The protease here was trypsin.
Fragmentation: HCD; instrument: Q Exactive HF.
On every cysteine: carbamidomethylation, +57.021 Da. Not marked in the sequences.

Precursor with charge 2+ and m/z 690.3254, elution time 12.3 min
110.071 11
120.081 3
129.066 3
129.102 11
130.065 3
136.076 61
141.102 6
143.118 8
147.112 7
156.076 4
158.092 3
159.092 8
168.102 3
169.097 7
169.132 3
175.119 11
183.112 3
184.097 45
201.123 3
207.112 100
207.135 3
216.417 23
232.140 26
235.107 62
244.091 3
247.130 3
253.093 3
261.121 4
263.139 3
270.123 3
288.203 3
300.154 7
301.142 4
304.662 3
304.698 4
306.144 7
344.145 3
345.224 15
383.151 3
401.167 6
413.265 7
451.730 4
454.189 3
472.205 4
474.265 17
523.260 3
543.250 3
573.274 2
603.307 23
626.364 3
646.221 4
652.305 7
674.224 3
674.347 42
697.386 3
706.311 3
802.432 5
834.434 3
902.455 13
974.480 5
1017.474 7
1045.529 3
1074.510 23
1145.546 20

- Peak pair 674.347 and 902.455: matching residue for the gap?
  The distance between the peaks is 228.108, which fits the residue mass of lysine (K) with succinylation, 228.111.

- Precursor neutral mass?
  1378.636 Da, obtained as 2 × (m/z − 1.00728).

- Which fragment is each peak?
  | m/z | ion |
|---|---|
| 129.066 | int AG |
| 136.076 | imm(Y) |
| 158.092 | y1-NH3 |
| 175.119 | y1 |
| 207.112 | a2 |
| 232.140 | y2 |
| 235.107 | b2 |
| 244.091 | int AGD |
| 300.154 | int K[Succinyl]A |
| 306.144 | b3 |
| 344.145 | int DK[Succinyl] |
| 345.224 | y3 |
| 401.167 | int GDK[Succinyl] |
| 451.730 | y7++ |
| 472.205 | int AGDK[Succinyl] |
| 474.265 | y4 |
| 573.274 | y10++ |
| 603.307 | y5 |
| 674.347 | y6 |
| 706.311 | b6 |
| 902.455 | y7 |
| 1017.474 | y8 |
| 1074.510 | y9 |
| 1145.546 | y10 |

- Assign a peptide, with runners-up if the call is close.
  AYAGDK[Succinyl]AEEIGR (confidence 0.99)